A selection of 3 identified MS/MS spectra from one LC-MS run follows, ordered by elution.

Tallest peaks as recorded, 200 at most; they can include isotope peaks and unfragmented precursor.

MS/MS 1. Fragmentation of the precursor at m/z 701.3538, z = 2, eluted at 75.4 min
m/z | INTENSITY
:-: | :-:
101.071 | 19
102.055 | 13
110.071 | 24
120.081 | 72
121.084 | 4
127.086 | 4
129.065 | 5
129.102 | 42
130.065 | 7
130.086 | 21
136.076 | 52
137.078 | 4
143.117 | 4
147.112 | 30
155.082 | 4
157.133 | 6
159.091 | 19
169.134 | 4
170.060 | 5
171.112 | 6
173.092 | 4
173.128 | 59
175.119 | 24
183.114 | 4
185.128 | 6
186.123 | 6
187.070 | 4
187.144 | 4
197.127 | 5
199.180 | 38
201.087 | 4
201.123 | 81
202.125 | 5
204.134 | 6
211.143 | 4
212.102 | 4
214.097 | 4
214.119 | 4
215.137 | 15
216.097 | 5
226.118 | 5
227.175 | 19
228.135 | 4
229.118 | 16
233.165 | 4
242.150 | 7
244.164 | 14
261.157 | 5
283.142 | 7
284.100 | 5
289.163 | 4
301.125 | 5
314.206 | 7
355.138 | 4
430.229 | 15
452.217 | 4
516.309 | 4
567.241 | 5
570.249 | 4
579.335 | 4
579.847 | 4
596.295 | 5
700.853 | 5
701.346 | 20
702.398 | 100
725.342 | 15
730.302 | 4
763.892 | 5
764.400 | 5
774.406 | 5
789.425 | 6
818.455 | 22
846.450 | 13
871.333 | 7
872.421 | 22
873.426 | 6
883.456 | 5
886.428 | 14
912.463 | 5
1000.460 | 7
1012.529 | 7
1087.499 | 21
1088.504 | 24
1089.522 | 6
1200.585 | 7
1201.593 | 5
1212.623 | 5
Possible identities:
  SLLSQFENTYAK as its M+1 isotope | highly likely, 90%
Share of listed intensity explained: 53%
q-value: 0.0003
Annotation:
y1 147.11
y5 596.30
y6 725.34
y7 872.42
y8 1000.46
y9 1087.50
y10 1200.59
b2 201.12
b3 314.21
y1-H2O 129.10
y1-NH3 130.09
b2-H2O 183.11
a2 173.13
precursor++ 700.85
internal-LL-CO 199.18
internal-SQ 216.10
internal-LL 227.18
immonium Q 101.07
immonium E 102.06
immonium F 120.08
immonium Y 136.08
immonium F 13C 121.08
immonium Y 13C 137.08
b2 13C 202.13
y7 13C 873.43
y9 13C 1088.50
y10 13C 1201.59

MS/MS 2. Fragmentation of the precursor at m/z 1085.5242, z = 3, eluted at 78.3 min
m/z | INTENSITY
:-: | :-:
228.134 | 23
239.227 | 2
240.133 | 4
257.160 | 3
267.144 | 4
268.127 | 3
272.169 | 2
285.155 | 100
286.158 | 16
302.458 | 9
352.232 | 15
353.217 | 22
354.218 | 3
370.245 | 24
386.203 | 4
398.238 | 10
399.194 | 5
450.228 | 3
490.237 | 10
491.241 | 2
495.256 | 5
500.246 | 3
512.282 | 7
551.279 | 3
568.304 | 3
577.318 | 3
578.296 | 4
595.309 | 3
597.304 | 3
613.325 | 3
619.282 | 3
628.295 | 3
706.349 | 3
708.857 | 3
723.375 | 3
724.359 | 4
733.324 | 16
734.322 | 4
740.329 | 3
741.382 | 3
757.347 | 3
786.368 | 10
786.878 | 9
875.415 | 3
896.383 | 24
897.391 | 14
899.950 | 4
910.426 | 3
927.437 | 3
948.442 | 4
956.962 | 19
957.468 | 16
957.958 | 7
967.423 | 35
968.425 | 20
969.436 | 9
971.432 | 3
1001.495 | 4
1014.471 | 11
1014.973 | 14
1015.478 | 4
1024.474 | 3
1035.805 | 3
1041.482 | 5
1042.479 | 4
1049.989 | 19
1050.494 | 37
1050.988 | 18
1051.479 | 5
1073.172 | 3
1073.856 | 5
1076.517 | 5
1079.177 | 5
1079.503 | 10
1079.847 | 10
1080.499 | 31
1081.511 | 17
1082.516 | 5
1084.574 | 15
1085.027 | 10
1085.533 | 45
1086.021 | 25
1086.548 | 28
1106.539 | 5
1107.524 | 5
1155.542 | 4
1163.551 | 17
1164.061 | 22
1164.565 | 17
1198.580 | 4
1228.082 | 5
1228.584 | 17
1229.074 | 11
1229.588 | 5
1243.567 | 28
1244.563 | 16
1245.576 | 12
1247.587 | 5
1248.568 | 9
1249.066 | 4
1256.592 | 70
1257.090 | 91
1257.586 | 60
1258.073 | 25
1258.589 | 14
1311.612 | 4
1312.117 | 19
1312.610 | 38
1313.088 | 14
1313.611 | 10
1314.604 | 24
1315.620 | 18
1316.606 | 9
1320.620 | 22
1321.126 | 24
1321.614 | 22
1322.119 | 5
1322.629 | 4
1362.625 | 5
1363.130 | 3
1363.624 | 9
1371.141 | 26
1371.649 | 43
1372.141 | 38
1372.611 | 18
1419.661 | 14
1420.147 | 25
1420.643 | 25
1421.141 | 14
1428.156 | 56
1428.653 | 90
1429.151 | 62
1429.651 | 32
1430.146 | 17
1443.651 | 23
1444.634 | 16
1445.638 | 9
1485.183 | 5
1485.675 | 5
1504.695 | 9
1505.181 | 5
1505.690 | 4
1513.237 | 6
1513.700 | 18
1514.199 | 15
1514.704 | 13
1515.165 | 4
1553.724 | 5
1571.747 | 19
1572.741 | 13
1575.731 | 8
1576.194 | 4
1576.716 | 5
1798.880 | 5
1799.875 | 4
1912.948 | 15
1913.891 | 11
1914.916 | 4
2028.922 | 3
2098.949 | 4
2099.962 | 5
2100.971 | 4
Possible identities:
  INGINTQGENIADNGGIKEAYLAYNEWER as its M+2 isotope | almost certain, 99%
Share of listed intensity explained: 71%
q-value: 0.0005
Organism: Nasonia vitripennis
Annotation:
y3 490.24
y4 619.28
y5 733.32
y6 896.38
y7 967.42
y8 1080.50
y9 1243.57
y10 1314.60
y11 1443.65
y12 1571.75
y12++ 786.37
y15 1798.88
y15++ 899.95
y16 1912.95
y16++ 956.96
y17++ 1014.47
y18 2098.95
y18++ 1049.99
y19++ 1106.54
y20++ 1163.55
y21++ 1228.08
y22++ 1256.59
y23++ 1320.62
y24++ 1371.14
y25++ 1428.16
y27++ 1513.24
b2 228.13
b3 285.16
b4 398.24
b5 512.28
b6 613.33
b7 741.38
b9 927.44
b10 1041.48
y12-H2O 1553.72
y16-NH3++ 948.44
y22-H2O++ 1247.59
y23-H2O++ 1311.61
y23-NH3++ 1312.12
y24-NH3++ 1362.63
y25-NH3++ 1419.66
y27-NH3++ 1504.70
b3-H2O 267.14
b3-NH3 268.13
b5-NH3 495.26
b6-H2O 595.31
b7-H2O 723.38
b7-NH3 724.36
b9-NH3 910.43
b10-NH3 1024.47
a3 257.16
a4 370.25
precursor-NH3+++ 1079.18
internal-GINT 386.20
internal-NGIN 399.19
b3 13C 286.16
y3 13C 491.24
y5 13C 734.32
y6 13C 897.39
y16++ 13C 957.47
y7 13C 968.43
y7 13C2 969.44
y17++ 13C 1014.97
y17++ 13C2 1015.48
b10 13C 1042.48
y18++ 13C 1050.49
y18++ 13C2 1050.99
precursor-NH3+++ 13C 1079.50
y8 13C 1081.51
y8 13C2 1082.52
y20++ 13C 1164.06
y20++ 13C2 1164.57
y21++ 13C 1228.58
y9 13C 1244.56
y9 13C2 1245.58
y22++ 13C 1257.09
y22++ 13C2 1257.59
y23-NH3++ 13C 1312.61
y23++ 13C 1321.13
y24-NH3++ 13C 1363.13
y24-NH3++ 13C2 1363.62
y24++ 13C 1371.65
y24++ 13C2 1372.14
y25++ 13C 1428.65
y25++ 13C2 1429.15
y25++ 13C3 1429.65
y12 13C 1572.74
y15 13C 1799.88
y18 13C 2099.96
y18 13C2 2100.97

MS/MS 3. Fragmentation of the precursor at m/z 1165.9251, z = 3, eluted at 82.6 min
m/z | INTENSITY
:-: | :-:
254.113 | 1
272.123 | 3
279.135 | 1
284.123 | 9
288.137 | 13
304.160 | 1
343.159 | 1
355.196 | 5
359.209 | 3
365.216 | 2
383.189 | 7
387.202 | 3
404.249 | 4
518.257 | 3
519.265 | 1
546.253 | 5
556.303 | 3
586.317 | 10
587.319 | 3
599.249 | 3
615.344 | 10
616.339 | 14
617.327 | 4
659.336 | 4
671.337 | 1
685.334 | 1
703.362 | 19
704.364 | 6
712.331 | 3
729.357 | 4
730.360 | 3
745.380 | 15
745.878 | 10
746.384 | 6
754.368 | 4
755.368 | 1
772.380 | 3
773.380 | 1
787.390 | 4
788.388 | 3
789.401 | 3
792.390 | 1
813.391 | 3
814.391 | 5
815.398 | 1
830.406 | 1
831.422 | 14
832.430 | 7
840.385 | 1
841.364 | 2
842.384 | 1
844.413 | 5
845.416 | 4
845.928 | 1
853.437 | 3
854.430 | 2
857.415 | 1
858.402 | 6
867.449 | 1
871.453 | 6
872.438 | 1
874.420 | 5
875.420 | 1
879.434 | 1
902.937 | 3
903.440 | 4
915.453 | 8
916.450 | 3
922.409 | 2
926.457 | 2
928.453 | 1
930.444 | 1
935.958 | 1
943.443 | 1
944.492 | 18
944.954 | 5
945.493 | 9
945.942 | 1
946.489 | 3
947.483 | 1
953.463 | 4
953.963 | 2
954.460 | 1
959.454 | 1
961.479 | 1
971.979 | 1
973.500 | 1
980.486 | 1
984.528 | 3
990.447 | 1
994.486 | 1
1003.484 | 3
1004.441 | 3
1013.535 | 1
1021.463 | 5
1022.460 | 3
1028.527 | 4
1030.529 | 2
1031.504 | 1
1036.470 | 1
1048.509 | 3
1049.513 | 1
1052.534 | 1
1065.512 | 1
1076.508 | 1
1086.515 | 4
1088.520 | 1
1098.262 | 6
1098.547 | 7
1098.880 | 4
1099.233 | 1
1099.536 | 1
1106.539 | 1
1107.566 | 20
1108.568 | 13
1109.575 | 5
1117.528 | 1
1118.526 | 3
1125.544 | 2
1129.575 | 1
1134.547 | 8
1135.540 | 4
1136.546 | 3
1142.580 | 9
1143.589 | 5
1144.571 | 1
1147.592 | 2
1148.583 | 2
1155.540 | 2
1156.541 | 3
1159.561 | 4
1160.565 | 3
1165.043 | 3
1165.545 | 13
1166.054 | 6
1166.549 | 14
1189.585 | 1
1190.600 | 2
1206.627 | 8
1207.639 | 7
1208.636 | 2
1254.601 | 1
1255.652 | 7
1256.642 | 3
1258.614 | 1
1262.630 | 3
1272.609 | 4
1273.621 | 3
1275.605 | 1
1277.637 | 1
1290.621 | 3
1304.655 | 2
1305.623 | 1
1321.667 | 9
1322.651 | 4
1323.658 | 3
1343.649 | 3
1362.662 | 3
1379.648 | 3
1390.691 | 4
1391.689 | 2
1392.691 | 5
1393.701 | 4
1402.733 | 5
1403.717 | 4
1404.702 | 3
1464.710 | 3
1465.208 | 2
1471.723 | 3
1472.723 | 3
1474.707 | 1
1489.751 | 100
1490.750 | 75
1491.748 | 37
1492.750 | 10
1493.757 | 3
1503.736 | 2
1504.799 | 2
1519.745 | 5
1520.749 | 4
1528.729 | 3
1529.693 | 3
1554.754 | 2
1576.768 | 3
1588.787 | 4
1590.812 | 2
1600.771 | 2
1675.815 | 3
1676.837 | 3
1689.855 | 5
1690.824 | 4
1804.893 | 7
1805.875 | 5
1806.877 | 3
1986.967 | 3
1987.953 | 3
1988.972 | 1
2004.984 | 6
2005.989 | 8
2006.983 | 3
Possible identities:
  MGVVNDLEYLKQEGIDTVPADVYLQSPDSVAK as its M+2 isotope | almost certain, 99%
Share of listed intensity explained: 63%
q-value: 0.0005
Organism: Nasonia vitripennis
Annotation:
y4 404.25
y6 616.34
y7 703.36
y8 831.42
y9 944.49
y10 1107.57
y11 1206.63
y12 1321.67
y13 1392.69
y14 1489.75
y14++ 745.38
y20++ 1052.53
b3 288.14
b4 387.20
b7 729.36
b8 858.40
b9 1021.46
b10 1134.55
b11 1262.63
b12 1390.69
b13 1519.75
b14 1576.77
b15 1689.86
b16 1804.89
b16++ 902.94
b17++ 953.46
b18 2004.98
b21++ 1144.57
b23++ 1275.61
y8-NH3 814.39
y11-NH3 1189.59
y12-NH3 1304.66
y14-H2O 1471.72
b6-NH3 599.25
b7-NH3 712.33
b8-H2O 840.39
b8-NH3 841.36
b9-NH3 1004.44
b10-NH3 1117.53
b17-NH3++ 944.95
b18-H2O 1986.97
b18-NH3++ 994.49
a4 359.21
a8 830.41
a13 1491.75
precursor-NH3+++ 1159.56
internal-PAD 284.12
internal-NDL 343.16
internal-VPAD 383.19
internal-PADVY 546.25
internal-PADVYL 659.34
y7 13C 704.36
b7 13C 730.36
y14++ 13C 745.88
y14++ 13C2 746.38
y8-NH3 13C 815.40
y8 13C 832.43
b16++ 13C 903.44
y9 13C 945.49
y9 13C2 946.49
b17++ 13C 953.96
b17++ 13C2 954.46
b9 13C 1022.46
y10 13C 1108.57
y10 13C2 1109.58
b10-NH3 13C 1118.53
y11 13C 1207.64
y11 13C2 1208.64
b12 13C 1391.69
y13 13C 1393.70
y14-H2O 13C 1472.72
y14 13C 1490.75
a13 13C 1492.75
a13 13C2 1493.76
b13 13C 1520.75
b18 13C 2005.99
b18 13C2 2006.98

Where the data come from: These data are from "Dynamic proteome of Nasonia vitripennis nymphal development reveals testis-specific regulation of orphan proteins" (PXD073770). The sample was prepared from Nasonia vitripennis. The peptides result from digestion with trypsin. The mass spectrometer used for acquisition was Q Exactive HF.